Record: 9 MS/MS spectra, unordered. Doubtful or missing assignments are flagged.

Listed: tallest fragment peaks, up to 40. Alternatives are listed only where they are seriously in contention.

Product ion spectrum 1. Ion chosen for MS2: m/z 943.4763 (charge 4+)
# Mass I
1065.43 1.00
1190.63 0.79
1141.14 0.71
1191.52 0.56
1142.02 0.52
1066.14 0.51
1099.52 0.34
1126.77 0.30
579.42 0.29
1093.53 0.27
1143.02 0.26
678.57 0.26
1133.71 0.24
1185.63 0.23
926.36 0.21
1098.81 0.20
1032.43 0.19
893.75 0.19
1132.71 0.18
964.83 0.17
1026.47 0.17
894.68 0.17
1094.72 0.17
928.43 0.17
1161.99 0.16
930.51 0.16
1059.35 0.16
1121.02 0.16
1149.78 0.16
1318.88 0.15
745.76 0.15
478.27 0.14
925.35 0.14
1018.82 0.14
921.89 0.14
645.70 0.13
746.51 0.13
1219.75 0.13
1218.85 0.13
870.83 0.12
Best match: TYSTERPVNAVAISPLMNHVVVGGGQEASQVTTSDR (strong, 90%)
Matched intensity: 24%; Protein match: Eukaryotic translation initiation factor 3 subunit I (TRIP1-1, D8SYB1)
Assignments:
ion	m/z
y4	478.27
y5	579.42
b12²⁺	645.70
y6	678.57
b14²⁺	745.76
y8	893.75
y9 or b18-NH3²⁺	964.83
y21²⁺ or y10	1093.53
b22²⁺	1190.63
b11 or b23²⁺	1218.85

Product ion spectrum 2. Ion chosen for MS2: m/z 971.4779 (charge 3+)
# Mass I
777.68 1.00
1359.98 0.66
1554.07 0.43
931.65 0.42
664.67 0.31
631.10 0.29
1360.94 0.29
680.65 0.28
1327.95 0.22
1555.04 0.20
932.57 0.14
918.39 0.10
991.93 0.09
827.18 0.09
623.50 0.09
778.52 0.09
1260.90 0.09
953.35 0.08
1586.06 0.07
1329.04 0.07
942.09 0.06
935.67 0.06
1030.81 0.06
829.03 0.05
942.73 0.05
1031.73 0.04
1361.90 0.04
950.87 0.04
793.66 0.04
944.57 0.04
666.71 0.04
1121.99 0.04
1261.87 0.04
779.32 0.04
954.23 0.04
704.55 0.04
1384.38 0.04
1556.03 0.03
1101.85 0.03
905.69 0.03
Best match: EVQEPQHVLEAVPEPEAVPEASEEAAK (weak, 60%); other (weak, 40%)
Assignments:
ion	m/z
b11²⁺	631.10
y13²⁺	664.67
b12²⁺	680.65
y15²⁺	777.68
b14²⁺	793.66
y16²⁺	827.18
y18-H2O²⁺	918.39
y9	931.65
y9 M+1	932.57
b17²⁺	942.09
b18²⁺	991.93
y10	1030.81
y10 M+1	1031.73
b11	1260.90
b11 M+1	1261.87
y13	1327.95
y13 M+1	1329.04
b12	1359.98
b12 M+1	1360.94
y15	1554.07
y15 M+1	1555.04
b14	1586.06

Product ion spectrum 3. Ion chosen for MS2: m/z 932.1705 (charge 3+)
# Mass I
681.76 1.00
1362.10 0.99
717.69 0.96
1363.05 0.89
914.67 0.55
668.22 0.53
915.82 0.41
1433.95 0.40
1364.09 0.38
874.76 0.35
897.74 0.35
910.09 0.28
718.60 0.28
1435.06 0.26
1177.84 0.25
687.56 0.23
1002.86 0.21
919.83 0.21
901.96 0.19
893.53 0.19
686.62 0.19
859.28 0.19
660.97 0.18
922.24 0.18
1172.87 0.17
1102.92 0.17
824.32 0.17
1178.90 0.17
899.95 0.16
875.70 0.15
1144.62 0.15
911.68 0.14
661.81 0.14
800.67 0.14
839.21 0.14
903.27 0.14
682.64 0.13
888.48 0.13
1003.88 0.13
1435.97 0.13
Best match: AIRPDQGSTFNFVPYVQPIYGAILK (strong, 90%)
Matched intensity: 49%; Protein match: Cullin-associated NEDD8-dissociated protein 1 (SELMODRAFT_142797, D8QSE9)
Assignments:
ion	m/z
b12²⁺	668.22
y12²⁺	681.76
b13²⁺	717.69
y8	874.76
y8 M+1	875.70
y9	1002.86
y9 M+1	1003.88
y12	1362.10
y12 M+1	1363.05
b13	1433.95
b13 M+1	1435.06

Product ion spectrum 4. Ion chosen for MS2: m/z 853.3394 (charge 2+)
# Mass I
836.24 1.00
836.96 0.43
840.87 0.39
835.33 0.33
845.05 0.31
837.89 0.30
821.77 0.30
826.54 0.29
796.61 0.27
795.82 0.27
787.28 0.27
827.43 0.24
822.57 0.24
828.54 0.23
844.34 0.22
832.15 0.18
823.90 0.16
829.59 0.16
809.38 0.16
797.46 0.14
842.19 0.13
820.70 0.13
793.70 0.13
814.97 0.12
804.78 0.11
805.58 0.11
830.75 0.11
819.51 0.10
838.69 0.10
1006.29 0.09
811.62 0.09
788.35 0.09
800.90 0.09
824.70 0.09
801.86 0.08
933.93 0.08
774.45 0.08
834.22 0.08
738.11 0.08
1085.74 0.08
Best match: M[+15.9949]SEEQSATPDEYM[+15.9949]R (weak, 60%); other (weak, 40%)
Assignments:
ion	m/z
y6	826.54
prec-H2O²⁺	844.34

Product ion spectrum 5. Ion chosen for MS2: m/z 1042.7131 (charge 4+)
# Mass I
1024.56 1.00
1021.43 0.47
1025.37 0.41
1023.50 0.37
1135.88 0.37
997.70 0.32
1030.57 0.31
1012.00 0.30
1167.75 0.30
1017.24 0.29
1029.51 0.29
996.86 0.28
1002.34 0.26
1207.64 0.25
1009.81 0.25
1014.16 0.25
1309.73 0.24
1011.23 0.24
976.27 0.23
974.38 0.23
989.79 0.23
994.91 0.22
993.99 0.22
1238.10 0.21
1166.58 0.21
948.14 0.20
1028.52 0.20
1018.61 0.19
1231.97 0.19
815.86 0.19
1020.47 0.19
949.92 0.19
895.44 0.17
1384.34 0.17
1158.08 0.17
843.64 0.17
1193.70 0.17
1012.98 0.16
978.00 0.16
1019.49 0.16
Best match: IESGAPDSMHATNPM[+15.9949]VEDTQGASPASEDIHEVVEDEQTK (very weak, 35%); IESGAPDSM[+15.9949]HATNPMVEDTQGASPASEDIHEVVEDEQTK (very weak, 25%); other (weak, 40%)
Assignments, assuming the first:
ion	m/z
b18²⁺	949.92
y19²⁺	1021.43
y21²⁺	1135.88

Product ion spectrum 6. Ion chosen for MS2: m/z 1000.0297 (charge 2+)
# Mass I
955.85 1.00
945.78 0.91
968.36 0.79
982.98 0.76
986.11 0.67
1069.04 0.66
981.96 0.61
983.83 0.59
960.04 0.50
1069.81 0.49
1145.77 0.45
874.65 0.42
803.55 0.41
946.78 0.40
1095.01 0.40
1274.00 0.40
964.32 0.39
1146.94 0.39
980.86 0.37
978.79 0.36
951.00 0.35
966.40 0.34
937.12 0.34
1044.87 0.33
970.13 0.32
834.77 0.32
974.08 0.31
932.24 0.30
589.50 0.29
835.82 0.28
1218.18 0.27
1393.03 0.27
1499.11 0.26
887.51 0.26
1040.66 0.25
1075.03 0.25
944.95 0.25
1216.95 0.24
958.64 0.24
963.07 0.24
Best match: ITTAGGPQGATVAATLAVDER (strong, 90%)
Matched intensity: 35%
Assignments:
ion	m/z
y5	589.50
y7	803.55
y8	874.65
y9	945.78
y9 M+1	946.78
b11	955.85
y10	1044.87
y11	1145.77
y11 M+1	1146.94
y12	1216.95
y13	1274.00
b16-H2O	1393.03
y15	1499.11

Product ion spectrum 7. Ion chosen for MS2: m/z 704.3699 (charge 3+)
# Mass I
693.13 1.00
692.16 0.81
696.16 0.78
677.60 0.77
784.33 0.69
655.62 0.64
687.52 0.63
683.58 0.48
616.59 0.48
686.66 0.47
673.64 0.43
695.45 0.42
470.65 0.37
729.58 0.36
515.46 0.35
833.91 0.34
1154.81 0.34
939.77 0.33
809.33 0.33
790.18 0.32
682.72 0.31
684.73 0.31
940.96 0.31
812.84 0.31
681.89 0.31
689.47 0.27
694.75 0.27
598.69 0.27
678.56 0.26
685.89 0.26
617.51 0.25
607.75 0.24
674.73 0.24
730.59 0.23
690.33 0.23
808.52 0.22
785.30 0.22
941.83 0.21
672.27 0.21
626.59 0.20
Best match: ETSQVEELKQPLLTPDQR (very strong, 99%)
Matched intensity: 29%; Protein match: Membrane protein of ER body-like protein (SELMODRAFT_445146, D8SG50)
Assignments:
ion	m/z
y8²⁺	470.65
y4	515.46
y10²⁺	598.69
y5	616.59
y5 M+1	617.51
b11-H2O²⁺	626.59
b12²⁺	692.16
y6	729.58
y13²⁺	784.33
y14²⁺	833.91
y8	939.77

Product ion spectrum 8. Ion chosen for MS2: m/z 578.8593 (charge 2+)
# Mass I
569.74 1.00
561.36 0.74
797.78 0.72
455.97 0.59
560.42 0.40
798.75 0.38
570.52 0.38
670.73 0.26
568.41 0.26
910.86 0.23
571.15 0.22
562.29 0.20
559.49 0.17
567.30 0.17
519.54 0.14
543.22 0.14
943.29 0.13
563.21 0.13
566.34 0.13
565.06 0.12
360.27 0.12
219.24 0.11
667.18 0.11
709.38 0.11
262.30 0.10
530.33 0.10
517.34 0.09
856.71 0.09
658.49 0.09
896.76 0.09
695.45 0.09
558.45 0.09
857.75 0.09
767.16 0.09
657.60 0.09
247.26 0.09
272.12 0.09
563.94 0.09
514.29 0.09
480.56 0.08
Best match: FVLPLIEGLR (moderate, 80%); other (very weak, 20%)
Assignments:
ion	m/z
a2	219.24
b2	247.26
b3	360.27
y8²⁺	455.97
prec-H2O²⁺	569.74
y7	797.78
y7 M+1	798.75
y8	910.86

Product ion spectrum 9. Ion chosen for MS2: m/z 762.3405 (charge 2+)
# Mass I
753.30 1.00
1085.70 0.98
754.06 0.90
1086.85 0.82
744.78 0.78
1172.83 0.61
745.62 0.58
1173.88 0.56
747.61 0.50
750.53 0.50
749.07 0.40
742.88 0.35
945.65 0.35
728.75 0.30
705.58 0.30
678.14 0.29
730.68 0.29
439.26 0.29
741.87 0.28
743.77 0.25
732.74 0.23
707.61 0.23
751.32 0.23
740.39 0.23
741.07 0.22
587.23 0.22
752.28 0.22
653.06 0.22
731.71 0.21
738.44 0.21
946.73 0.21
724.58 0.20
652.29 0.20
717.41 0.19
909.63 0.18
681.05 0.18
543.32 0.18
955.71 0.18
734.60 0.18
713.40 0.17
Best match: GYMSPYFVTDTDK (strong, 90%)
Matched intensity: 35%
Assignments:
ion	m/z
b4	439.26
y10²⁺	587.23
prec-H2O²⁺	753.30
b8	945.65
b8 M+1	946.73
y9	1085.70
y9 M+1	1086.85
y10	1172.83
y10 M+1	1173.88

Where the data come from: The sample is from Selaginella moellendorffii. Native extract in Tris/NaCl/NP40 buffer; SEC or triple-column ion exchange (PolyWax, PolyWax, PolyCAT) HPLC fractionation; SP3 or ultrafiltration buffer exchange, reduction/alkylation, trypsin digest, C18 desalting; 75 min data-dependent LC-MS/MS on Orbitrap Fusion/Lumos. Experimental condition: run type: fraction series; material: green tissue; extract: native protein extract, size exclusion chromatography; fraction: SEC fraction 04. Protease used: trypsin. Run on Orbitrap Fusion Lumos. Low-resolution MS/MS; allow 0.5 m/z on fragment masses.